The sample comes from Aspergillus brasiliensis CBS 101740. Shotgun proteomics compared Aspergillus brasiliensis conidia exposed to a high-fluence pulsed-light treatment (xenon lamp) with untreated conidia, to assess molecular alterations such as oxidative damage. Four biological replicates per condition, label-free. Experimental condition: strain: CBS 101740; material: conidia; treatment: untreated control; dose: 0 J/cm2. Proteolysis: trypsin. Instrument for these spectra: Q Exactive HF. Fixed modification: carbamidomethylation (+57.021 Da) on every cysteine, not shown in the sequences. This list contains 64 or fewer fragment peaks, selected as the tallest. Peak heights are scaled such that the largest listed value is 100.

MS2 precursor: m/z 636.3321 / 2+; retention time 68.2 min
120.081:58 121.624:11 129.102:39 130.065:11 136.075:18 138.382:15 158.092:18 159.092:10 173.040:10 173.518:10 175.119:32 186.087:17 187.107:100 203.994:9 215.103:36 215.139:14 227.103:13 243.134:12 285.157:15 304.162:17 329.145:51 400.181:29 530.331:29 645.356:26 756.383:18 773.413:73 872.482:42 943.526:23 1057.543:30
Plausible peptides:
1. DVNAVQDLLER, 99%
Intensity explained: 70%
Bond coverage: 8 of 10
Protein: Glycylpeptide N-tetradecanoyltransferase (ASPBRDRAFT_127712, A0A1L9UHW5)
Protein positions: 311-321
Taxon: Aspergillus brasiliensis
Measured neutral mass: 1270.650 Da
Explained peaks: 158.092 = y1-NH3, 175.119 = y1, 186.087 = NA internal, 187.107 = a2, 215.103 = b2, 215.139 = LE-CO internal, 243.134 = LE internal, 285.157 = VNA internal, 304.162 = y2, 329.145 = b3, 400.181 = b4, 530.331 = y4, 645.356 = y5, 756.383 = y6-NH3, 773.413 = y6, 872.482 = y7, 943.526 = y8